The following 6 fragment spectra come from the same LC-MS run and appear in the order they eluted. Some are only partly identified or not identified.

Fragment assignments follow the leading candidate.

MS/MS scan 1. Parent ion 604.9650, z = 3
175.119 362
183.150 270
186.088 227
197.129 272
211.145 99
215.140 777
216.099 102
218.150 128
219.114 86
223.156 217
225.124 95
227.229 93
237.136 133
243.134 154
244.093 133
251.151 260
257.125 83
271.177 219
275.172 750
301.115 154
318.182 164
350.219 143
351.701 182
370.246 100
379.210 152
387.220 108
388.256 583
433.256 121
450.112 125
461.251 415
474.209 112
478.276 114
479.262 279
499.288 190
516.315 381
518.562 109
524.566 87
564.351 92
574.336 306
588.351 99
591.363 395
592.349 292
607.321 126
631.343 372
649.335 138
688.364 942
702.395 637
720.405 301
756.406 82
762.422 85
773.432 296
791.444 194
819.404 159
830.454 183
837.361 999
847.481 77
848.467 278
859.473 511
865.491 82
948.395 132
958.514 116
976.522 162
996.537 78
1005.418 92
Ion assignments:
218.150 → y2 +AK
275.172 → y3 +G
388.256 → y4 +I
516.315 → y5 +Q
631.343 → y6 +N[+0.9840]
688.364 → y7 +G
837.361 → y8 +C[+45.9877]
243.134 → b2 +EI
479.262 → b4 +VH
592.349 → b5 +L
720.405 → b6 +Q
791.444 → b7 +A
848.467 → b8 +G
976.522 → b9 +Q
370.246 → y4-H2O
499.288 → y5-NH3
948.395 → y9-NH3
1005.418 → y10-NH3
225.124 → b2-H2O
461.251 → b4-H2O
574.336 → b5-H2O
702.395 → b6-H2O
351.701 → b6-H2O(2+)
773.432 → b7-H2O
387.220 → b7-H2O(2+)
830.454 → b8-H2O
958.514 → b9-H2O
215.140 → a2
564.351 → a5
186.088 → int(GQ)
216.099 → int(N[+0.9840]Q-CO)
223.156 → int(HL-CO)
237.136 → int(VH)
244.093 → int(N[+0.9840]Q)
251.151 → int(HL)
257.125 → int(QAG)
301.115 → int(GN[+0.9840]Q)
350.219 → int(IVH)
379.210 → int(HLQ)
450.112 → int(QC[+45.9877]GN[+0.9840])
478.276 → int(VHLQ)
Assignment: EIVHLQAGQC[+45.9877]GN[+0.9840]QIGAK
Estimated confidence: about even, 45%
Could also be: EIVHIQAGQC[+45.9877]GN[+0.9840]QIGAK [about even, 45%]

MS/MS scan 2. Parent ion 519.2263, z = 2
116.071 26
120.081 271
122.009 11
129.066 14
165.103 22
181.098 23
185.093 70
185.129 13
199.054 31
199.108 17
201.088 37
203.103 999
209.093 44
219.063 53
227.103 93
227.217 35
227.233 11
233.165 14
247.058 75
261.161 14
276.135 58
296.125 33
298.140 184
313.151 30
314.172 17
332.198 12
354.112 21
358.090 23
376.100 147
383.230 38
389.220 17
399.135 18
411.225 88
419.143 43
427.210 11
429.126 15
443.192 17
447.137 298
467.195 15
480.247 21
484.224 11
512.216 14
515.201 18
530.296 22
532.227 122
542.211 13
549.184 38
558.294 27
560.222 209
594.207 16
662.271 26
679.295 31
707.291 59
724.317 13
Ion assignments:
203.103 → y2 +PS
247.058 → b2 +C[+45.9877]P
376.100 → b3 +E
447.137 → b4 +A
560.222 → b5 +L
707.291 → b6 +F
185.093 → y2-H2O
313.151 → y3-H2O
358.090 → b3-H2O
429.126 → b4-H2O
542.211 → b5-H2O
122.009 → a1
219.063 → a2
419.143 → a4
532.227 → a5
679.295 → a6
185.129 → int(AL)
199.108 → int(PE-CO)
201.088 → int(EA)
209.093 → int(PE-H2O)
227.103 → int(PE)
233.165 → int(LF-CO)
261.161 → int(LF)
276.135 → int(FQ)
298.140 → int(PEA)
314.172 → int(EAL)
332.198 → int(ALF)
389.220 → int(LFQ)
411.225 → int(PEAL)
558.294 → int(PEALF)
120.081 → imm. F
Assignment: C[+45.9877]PEALFQPS
Estimated confidence: highly likely, 90%

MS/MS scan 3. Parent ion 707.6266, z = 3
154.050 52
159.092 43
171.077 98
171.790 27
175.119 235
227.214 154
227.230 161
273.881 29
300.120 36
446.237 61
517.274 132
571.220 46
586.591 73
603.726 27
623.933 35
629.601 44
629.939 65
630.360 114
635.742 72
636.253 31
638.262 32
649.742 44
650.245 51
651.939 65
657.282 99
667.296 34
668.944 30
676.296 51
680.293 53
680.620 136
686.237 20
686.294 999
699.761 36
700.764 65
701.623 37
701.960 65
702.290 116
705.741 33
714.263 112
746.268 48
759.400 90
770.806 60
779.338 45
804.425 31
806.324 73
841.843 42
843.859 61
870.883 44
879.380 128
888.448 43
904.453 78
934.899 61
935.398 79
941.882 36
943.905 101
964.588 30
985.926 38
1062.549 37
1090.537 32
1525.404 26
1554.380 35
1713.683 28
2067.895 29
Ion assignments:
175.119 → y1 +R
446.237 → y4 +AAE
517.274 → y5 +A
630.360 → y6 +L
759.400 → y7 +E
657.282 → y11(2+)
779.338 → y13(2+) +MI
843.859 → y14(2+) +E
879.380 → y15(2+) +A
586.591 → y15(3+)
943.905 → y16(2+) +E
629.601 → y16(3+)
934.899 → y16-H2O(2+)
935.398 → y16-NH3(2+)
171.077 → b2-CH4SO
300.120 → b3-CH4SO
686.294 → p-CH4SO(3+)
701.623 → p-H2O(3+)
701.960 → p-NH3(3+)
629.939 → y16(3+) iso1
702.290 → p-NH3(3+) iso1
Assignment: SM[Oxidation]EAEMIQMQEELAAAER with a calcium ion in place of two protons (+37.947 Da) (unlocalised)
Estimated confidence: highly likely, 85%
Taxon: Danio rerio

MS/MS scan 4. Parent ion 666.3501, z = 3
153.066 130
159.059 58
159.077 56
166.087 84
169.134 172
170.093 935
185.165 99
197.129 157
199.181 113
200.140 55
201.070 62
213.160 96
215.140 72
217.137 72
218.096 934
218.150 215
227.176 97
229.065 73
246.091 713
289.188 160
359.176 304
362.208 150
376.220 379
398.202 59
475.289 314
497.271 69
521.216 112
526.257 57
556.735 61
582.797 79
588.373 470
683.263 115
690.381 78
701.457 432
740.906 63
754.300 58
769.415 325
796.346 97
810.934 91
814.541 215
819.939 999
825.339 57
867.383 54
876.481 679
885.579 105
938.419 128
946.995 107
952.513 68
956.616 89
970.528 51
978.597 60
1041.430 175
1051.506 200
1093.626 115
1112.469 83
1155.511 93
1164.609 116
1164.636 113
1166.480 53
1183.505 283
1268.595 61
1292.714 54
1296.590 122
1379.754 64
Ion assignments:
218.150 → y2 +AK
289.188 → y3 +A
376.220 → y4 +S
475.289 → y5 +V
588.373 → y6 +I
701.457 → y7 +L
814.541 → y8 +L
885.579 → y9 +A
956.616 → y10 +A
1093.626 → y11 +D[Cation:Na]
1292.714 → y13 +QA
1379.754 → y14 +S
690.381 → y14(2+)
740.906 → y15(2+) +T
769.415 → y16(2+) +G
819.939 → y17(2+) +T
876.481 → y18(2+) +I
246.091 → b2 +NM
359.176 → b3 +I
1041.430 → b10
1112.469 → b11 +A
1183.505 → b12 +A
1296.590 → b13 +L
200.140 → y2-H2O
810.934 → y17-H2O(2+)
229.065 → b2-NH3
1166.480 → b12-NH3
218.096 → a2
1155.511 → a12
1268.595 → a13
159.077 → int(TG)
185.165 → int(IV-CO)
197.129 → int(IT-H2O)
199.181 → int(LL-CO)
213.160 → int(IV)
215.140 → int(IT)
227.176 → int(LL)
Assignment: NMITGTSQADAALLIVSAAK with a sodium ion in place of a proton (+21.982 Da); the site is not settled
Estimated confidence: highly likely, 90%
Taxon: Danio rerio

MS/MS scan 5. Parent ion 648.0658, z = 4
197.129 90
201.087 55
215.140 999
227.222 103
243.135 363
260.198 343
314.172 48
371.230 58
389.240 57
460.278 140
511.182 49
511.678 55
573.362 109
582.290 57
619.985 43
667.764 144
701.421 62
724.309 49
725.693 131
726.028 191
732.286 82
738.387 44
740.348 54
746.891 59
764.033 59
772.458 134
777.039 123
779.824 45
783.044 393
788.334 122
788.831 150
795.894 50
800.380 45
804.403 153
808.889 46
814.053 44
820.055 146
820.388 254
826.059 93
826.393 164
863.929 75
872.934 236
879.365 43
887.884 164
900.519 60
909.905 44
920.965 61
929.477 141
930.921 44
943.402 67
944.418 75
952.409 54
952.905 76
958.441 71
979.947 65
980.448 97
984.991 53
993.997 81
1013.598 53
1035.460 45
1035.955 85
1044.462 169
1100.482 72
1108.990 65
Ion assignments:
260.198 → y2 +LK
389.240 → y3 +E
460.278 → y4 +A
573.362 → y5 +I
701.421 → y6 +Q
772.458 → y7 +A
900.519 → y8 +Q
1013.598 → y9 +L
804.403 → y14(2+)
872.934 → y15(2+) +H
582.290 → y15(3+)
929.477 → y16(2+) +L
619.985 → y16(3+)
993.997 → y17(2+) +E
725.693 → y19(3+) +ST
764.033 → y20(3+) +D
783.044 → y21(3+) +G
826.059 → y22(3+) +E
243.135 → b2 +LE
724.309 → b13(2+)
788.831 → b14(2+) +E
371.230 → y3-H2O
795.894 → y14-NH3(2+)
863.929 → y15-H2O(2+)
920.965 → y16-NH3(2+)
984.991 → y17-H2O(2+)
779.824 → b14-H2O(2+)
215.140 → a2
201.087 → int(AE)
314.172 → int(IAE)
726.028 → y19(3+) iso1
826.393 → y22(3+) iso1
Assignment: LEGDSTELHDQIAELQAQIAELK with a calcium ion in place of two protons (+37.947 Da) (unlocalised)
Estimated confidence: highly likely, 90%
Taxon: Danio rerio

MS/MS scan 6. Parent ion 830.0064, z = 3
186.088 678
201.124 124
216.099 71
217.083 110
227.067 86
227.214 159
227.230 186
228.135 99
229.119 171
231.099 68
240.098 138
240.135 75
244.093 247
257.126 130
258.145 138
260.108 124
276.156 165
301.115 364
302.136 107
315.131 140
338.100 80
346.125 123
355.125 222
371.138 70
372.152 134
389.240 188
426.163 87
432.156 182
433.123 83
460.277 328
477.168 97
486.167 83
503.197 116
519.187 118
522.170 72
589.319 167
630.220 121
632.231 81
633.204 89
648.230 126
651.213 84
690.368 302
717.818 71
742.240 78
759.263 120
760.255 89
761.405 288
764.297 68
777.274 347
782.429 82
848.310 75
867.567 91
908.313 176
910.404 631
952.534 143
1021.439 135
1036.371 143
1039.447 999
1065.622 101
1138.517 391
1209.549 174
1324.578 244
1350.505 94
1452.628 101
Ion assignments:
276.156 → y2 +EK
389.240 → y3 +L
460.277 → y4 +A
589.319 → y5 +Q[+0.9840]
690.368 → y6 +T
761.405 → y7 +A
910.404 → y8 +C[+45.9877]
1039.447 → y9 +E
1138.517 → y10 +V
1209.549 → y11 +A
1324.578 → y12 +D
1452.628 → y13 +Q
186.088 → b2 +NA
301.115 → b3 +D
432.156 → b4 +M
519.187 → b5 +S
648.230 → b6 +E
777.274 → b7 +E
908.313 → b8 +M
1036.371 → b9 +Q
1350.505 → b12 +QDA
258.145 → y2-H2O
1021.439 → y9-H2O
717.818 → y13-H2O(2+)
630.220 → b6-H2O
759.263 → b7-H2O
201.124 → int(VE-CO)
216.099 → int(QD-CO)
217.083 → int(SE)
229.119 → int(VE)
231.099 → int(TQ[+0.9840])
244.093 → int(QD)
257.126 → int(QQ)
260.108 → int(MQ)
302.136 → int(ATQ[+0.9840])
315.131 → int(QDA)
346.125 → int(SEE)
372.152 → int(QQD)
477.168 → int(MSEE)
503.197 → int(MQQD)
Assignment: NADMSEEMQQDAVEC[+45.9877]ATQ[+0.9840]ALEK
Estimated confidence: highly likely, 90%
Taxon: Danio rerio

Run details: The sample was taken from Danio rerio. Protein digestion was performed with trypsin. The technique used to fragment the peptides was HCD.